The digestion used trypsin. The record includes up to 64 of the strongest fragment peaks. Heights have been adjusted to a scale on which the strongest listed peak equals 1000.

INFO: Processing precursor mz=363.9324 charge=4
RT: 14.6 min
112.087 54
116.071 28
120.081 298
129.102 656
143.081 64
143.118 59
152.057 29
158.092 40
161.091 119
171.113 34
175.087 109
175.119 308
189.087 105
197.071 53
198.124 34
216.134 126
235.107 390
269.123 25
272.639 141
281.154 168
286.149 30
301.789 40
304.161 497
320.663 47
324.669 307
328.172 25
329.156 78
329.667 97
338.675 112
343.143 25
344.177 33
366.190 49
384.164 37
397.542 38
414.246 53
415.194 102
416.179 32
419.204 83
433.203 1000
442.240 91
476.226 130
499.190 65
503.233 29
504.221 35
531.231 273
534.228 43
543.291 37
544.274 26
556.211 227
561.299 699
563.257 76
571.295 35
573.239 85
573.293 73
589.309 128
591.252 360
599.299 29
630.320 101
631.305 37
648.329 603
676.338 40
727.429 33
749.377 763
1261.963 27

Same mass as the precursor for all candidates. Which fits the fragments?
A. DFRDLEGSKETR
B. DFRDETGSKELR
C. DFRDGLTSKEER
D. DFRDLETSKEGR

C fits best. b and y ions with a match: 4 for A, 4 for B, 12 for C and 4 for D.

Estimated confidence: confident
Identified fragments:
immonium R-NH3: 112.087
immonium F: 120.081
GL-CO internal: 143.118
y1-NH3: 158.092
TS-CO internal: 161.091
GL internal: 171.113
y1: 175.119
TS internal: 189.087
SK-H2O internal: 198.124
SK internal: 216.134
a2: 235.107
y4-NH3++: 272.639
y4++: 281.154
y2-H2O: 286.149
y2: 304.161
y5++: 324.669
RDG internal: 329.156
y6-H2O++: 366.190
y10+++: 397.542
y3-H2O: 415.194
y3-NH3: 416.179
b3: 419.204
y3: 433.203
RDGL internal: 442.240
FRDG internal: 476.226
b4: 534.228
y4-H2O: 543.291
y4-NH3: 544.274
y4: 561.299
a5: 563.257
b5-H2O: 573.239
b5: 591.252
y5-H2O: 630.320
y5-NH3: 631.305
y5: 648.329
y6: 749.377